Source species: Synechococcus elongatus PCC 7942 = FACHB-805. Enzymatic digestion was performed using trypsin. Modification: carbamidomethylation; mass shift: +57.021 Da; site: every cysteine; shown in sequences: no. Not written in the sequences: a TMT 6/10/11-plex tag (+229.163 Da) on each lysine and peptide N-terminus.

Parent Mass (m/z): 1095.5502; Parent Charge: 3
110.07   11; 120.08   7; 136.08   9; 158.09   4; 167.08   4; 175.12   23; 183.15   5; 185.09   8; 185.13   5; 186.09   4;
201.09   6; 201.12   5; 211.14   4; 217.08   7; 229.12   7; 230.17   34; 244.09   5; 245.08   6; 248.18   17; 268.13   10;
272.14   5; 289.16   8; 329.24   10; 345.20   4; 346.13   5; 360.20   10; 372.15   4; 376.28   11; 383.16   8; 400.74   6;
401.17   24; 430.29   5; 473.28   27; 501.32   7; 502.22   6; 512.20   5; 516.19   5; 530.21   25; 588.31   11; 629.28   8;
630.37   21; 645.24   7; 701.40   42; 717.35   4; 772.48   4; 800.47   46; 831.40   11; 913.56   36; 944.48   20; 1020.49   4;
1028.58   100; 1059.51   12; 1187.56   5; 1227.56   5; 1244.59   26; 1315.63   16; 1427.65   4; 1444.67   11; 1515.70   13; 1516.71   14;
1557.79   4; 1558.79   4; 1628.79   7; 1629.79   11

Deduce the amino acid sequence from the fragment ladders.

Charge 3+ and m/z 1095.5502 put the neutral mass of the precursor at 3283.629 Da.

The y ladder begins at 19.018 (water plus a proton) and is read from the C-terminus:
y1 175.12: +156.10 = R
y2 289.16: +114.04 = N
y3 360.20: +71.04 = A
y4 473.28: +113.08 = L/I
y5 588.31: +115.03 = D
y6 717.35: +129.04 = E
y7 831.40: +114.05 = N
y8 944.48: +113.08 = L/I
y9 1059.51: +115.03 = D
y10 1187.56: +128.05 = Q
y11 1244.59: +57.03 = G
y12 1315.63: +71.04 = A
y13 1444.67: +129.04 = E
y14 1515.70: +71.03 = A
y15 1628.79: +113.09 = L/I
What remains between the final y ion and the whole peptide (MH+)? 1655.85 = a stretch of undetermined residues

Stepping through the b ions from the N-terminus, beginning from a proton (1.007):
b1 329.24: +328.23 = V with the terminal +229.16
b2 430.29: +101.05 = T
b3 501.32: +71.03 = A
b4 630.37: +129.05 = E
b5 701.40: +71.03 = A
b6 800.47: +99.07 = V
b7 913.56: +113.09 = L/I
b8 1028.58: +115.02 = D
b? 1557.79: +529.21 = a stretch of undetermined residues

Joining the ladders at b 1557.79 and y 1628.79: 99.06 = V

Combined: VTAEAVLD[gap 529.21]VLAEAGQDLNEDLANR. These steps give only the mass of each gap. Each L may be isoleucine.

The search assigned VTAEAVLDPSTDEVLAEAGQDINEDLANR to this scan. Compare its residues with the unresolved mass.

529.21 Da is PSTDE, whose residues add up to 529.202.
Peptide mass: 3283.626 Da (calculated).

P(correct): 99%
Fragment matches: 175.12 is y1, 289.16 is y2, 360.20 is y3, 473.28 is y4, 588.31 is y5, 717.35 is y6, 831.40 is y7, 944.48 is y8, 1059.51 is y9, 1187.56 is y10, 1244.59 is y11, 1315.63 is y12, 1444.67 is y13, 1515.70 is y14, 1628.79 is y15, 329.24 is b1, 430.29 is b2, 501.32 is b3, 630.37 is b4, 701.40 is b5, 800.47 is b6, 913.56 is b7, 1028.58 is b8, 1557.79 is b13, 158.09 is y1-17, 272.14 is y2-17, 1227.56 is y11-17, 1427.65 is y13-17, 772.48 is a6, 167.08 is internal-PS-18, 185.09 is internal-PS, 185.13 is internal-LA, 186.09 is internal-GQ, 201.09 is internal-AE, 201.12 is internal-LD-28, 217.08 is internal-TD, 229.12 is internal-LD, 244.09 is internal-QD, 245.08 is internal-DE, 346.13 is internal-TDE, 372.15 is internal-AGQD, 401.17 is internal-DPST, 530.21 is internal-PSTDE, 629.28 is internal-PSTDEV, 230.17 is intact tag, 1516.71 is y14 M+1, 1558.79 is b13 M+1, 1629.79 is y15 M+1